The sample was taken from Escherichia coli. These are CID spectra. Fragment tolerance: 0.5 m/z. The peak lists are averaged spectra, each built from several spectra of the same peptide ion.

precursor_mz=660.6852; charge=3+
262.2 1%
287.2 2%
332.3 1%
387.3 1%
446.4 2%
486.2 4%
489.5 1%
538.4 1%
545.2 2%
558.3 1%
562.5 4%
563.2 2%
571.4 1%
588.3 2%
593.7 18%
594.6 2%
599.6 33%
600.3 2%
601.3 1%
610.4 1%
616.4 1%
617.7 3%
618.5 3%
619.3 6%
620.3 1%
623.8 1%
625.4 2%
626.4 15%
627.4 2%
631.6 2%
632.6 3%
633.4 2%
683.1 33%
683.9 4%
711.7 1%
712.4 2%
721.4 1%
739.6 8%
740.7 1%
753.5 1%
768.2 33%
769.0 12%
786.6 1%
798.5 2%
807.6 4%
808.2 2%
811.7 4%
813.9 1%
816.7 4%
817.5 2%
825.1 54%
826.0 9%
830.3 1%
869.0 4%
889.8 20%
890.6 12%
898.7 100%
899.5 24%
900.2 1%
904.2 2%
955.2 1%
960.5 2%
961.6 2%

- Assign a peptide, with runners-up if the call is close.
  ALFNGLLQEQLAHQNQR
Reliability: 99%

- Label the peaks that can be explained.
  b5-NH3	486.2
y9^2	562.5
y15-H2O^3 or y15-NH3^3	593.7
y15^3	599.6
y10^2	626.4
y11^2	683.1
y12^2	739.6
y13^2	768.2
y14^2	825.1
y15-H2O^2 or y15-NH3^2	889.8
y15^2	898.7

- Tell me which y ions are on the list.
  y9, y10, y11, y12, y13, y14 and y15.